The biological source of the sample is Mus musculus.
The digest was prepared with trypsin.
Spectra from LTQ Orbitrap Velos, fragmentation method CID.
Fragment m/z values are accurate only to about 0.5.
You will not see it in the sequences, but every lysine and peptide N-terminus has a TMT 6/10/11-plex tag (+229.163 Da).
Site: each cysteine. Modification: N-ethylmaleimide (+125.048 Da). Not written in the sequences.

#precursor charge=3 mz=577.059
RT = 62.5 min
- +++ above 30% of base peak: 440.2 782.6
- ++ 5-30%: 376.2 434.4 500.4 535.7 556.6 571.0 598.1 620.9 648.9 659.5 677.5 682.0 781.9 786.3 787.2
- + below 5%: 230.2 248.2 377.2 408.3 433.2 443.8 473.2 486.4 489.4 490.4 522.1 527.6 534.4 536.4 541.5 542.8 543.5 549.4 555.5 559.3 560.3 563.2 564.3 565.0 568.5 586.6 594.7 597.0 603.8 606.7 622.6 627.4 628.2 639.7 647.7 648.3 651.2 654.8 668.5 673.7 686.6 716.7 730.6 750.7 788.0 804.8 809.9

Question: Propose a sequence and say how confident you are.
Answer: VKEALAGLLK 0.99

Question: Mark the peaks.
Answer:
376.2,y1
489.4,y2
659.5,y4
730.6,y5

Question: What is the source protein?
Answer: Microtubule-actin cross-linking factor 1, isoforms 1/2/3/4 (Macf1, Q9QXZ0), residues 4489 to 4498.